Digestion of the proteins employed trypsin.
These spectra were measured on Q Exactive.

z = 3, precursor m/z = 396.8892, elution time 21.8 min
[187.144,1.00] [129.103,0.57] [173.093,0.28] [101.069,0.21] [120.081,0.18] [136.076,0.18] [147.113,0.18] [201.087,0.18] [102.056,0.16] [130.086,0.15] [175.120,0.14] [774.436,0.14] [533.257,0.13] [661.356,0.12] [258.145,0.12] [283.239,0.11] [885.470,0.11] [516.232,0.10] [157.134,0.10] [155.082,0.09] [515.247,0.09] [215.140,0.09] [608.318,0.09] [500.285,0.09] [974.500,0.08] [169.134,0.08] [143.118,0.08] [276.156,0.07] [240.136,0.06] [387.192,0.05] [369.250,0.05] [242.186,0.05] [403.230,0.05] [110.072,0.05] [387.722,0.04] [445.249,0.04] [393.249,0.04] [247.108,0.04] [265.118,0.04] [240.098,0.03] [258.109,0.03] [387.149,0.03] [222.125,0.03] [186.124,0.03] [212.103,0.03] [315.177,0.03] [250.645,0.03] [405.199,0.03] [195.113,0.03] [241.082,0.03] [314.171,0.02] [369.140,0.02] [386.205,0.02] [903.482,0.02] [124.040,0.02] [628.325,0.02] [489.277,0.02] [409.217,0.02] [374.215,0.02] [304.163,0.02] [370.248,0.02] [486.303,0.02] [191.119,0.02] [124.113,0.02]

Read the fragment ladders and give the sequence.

The precursor is at m/z 396.8892, its charge is 3+, and its neutral mass is 1187.646 Da.

Series: y; read from: C-terminus; start: water plus a proton (19.018):
y1 147.113: +128.095 = K
y2 276.156: +129.043 = E
y3 405.199: +129.043 = E
y4 533.257: +128.058 = Q
y5 661.356: +128.099 = K
y6 774.436: +113.080 = L/I
y7 903.482: +129.046 = E
Remainder from the last y ion to MH+: 285.17 = unidentified residues

Together the steps give {285.17}ELKQEEK, with each open stretch written as its mass. I and L are not distinguished.

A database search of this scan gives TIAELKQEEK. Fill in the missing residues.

285.17: TIA, 285.169 by calculation
Peptide mass: 1187.640 Da (calculated).

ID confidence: 0.99
Ion assignments: immonium E = 102.056, y1-H2O = 129.103, y1-NH3 = 130.086, y1 = 147.113, int AE-CO = 173.093, a2 = 187.144, int AE = 201.087, b2 = 215.140, int QE-H2O = 240.098, int LK = 242.186, int QE = 258.109, y2-H2O = 258.145, y2 = 276.156, int IAE = 314.171, int QEE-H2O = 369.140, int LKQ = 370.248, int KQE = 386.205, int QEE = 387.149, y3-H2O = 387.192, y6^2+ = 387.722, y3 = 405.199, y4-H2O = 515.247, y4-NH3 = 516.232, y4 = 533.257, y5 = 661.356, y6 = 774.436, y7-H2O = 885.470, y7 = 903.482